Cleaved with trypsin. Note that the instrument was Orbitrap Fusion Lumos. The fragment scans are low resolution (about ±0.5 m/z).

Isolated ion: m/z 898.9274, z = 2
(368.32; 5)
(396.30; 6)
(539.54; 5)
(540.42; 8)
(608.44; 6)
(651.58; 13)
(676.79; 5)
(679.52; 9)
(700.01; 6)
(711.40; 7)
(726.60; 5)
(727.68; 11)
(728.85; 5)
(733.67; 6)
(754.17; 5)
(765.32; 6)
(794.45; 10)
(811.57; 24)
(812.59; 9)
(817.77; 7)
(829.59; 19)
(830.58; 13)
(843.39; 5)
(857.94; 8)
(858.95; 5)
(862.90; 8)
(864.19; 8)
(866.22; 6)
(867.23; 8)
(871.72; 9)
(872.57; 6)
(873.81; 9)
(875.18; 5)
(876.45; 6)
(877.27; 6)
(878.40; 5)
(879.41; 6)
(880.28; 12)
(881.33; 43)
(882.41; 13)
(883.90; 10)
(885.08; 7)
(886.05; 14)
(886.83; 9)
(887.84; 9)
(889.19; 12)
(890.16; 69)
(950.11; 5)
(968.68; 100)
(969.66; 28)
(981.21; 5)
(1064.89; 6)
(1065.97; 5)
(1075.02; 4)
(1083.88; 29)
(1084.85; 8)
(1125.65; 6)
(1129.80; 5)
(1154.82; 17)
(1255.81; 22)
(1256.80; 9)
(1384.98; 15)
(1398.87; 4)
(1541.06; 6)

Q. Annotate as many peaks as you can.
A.
ion	m/z
y5	651.58
y7 +GY	871.72
y8 +P	968.68
y9 +D	1083.88
y10 +A	1154.82
y11 +T	1255.81
y12 +E	1384.98
y14 +GV	1541.06
b8	829.59
b4-NH3	396.30
b8-H2O	811.57
b11-NH3	1129.80
p-H2O++	890.16
b8 isotope	830.58
y7 isotope	872.57
y8 isotope	969.66
y9 isotope	1084.85
y11 isotope	1256.80

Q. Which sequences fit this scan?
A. QQGVETADPGYFVTER (confidence 99%)